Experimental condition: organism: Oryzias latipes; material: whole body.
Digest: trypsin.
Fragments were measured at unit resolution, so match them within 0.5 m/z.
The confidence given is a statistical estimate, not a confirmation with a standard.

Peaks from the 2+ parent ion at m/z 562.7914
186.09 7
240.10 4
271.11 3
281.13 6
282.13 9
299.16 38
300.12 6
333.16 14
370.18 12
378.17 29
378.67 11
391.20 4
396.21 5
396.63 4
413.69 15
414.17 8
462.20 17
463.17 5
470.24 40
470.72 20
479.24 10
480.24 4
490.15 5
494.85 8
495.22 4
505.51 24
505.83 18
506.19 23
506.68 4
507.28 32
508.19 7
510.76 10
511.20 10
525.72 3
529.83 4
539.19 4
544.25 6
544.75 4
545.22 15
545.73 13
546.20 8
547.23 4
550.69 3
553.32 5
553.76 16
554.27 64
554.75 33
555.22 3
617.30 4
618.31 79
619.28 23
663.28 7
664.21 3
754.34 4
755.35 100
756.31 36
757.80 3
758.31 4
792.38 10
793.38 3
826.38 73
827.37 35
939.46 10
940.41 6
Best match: NALAHGVQ(deam)SAR
Confidence: 99%
Modifications: deamidation on Q8; Elemental formula: C46H77N17O16; Mass error: -4.6 ppm; Bonds covered: 7 of 10; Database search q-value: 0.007; Observed mass: 1123.568 Da; Residues whose order the peaks leave open: G6-V7, S9-R11
Ion assignments:
186.09,b2
271.11,a3
282.13,b3-17
299.16,b3
333.16,y3
370.18,b4
378.17,y7(2+)
413.69,y8(2+)
462.20,y4
463.17,y4 13C
470.24,y9(2+)
479.24,a5
490.15,b5-17
505.83,y10(2+)
507.28,b5
508.19,b5 13C
544.25,y5-17
553.76,precursor-18(2+)
554.75,precursor-17(2+)
618.31,y6
619.28,y6 13C
663.28,b7
664.21,b7 13C
755.35,y7
756.31,y7 13C
792.38,b8
793.38,b8 13C
826.38,y8
827.37,y8 13C
939.46,y9
940.41,y9 13C